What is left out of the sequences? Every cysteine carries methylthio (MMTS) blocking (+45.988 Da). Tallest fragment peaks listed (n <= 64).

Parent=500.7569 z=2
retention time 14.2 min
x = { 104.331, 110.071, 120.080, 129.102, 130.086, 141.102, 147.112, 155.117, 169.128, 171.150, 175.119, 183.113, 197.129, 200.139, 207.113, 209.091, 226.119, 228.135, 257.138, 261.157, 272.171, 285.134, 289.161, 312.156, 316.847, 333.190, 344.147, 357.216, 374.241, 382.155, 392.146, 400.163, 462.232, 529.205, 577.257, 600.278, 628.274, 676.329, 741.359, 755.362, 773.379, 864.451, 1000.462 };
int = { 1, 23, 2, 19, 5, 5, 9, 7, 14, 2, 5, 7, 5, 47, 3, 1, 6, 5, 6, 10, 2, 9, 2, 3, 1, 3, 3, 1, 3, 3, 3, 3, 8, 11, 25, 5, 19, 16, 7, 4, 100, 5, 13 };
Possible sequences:
- NIPVDEASR [99%]
Modified residues: none
Chemical formula: C41H69N13O16
Theoretical neutral mass: 999.4985 Da
Intensity explained: 52%
Backbone bonds with an ion: 6 of 8
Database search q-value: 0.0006
Measured neutral mass: 999.499 Da
Residues whose order the peaks leave open: N1-I2, A7-S8
Peak identities: {"773.38": "y7", "200.14": "a2", "577.26": "y5", "676.33": "y6", "462.23": "y4", "175.12": "y1", "197.13": "int. PV", "228.14": "b2", "755.36": "y7-H2O", "333.19": "y3", "312.16": "int. PVD", "344.15": "int. VDE"}

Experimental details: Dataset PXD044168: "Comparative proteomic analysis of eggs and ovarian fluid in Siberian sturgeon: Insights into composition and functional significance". The sample analysed here came from Acipenser baerii. Peptides were generated by digestion with trypsin. The measurements were made on Orbitrap Exploris 480.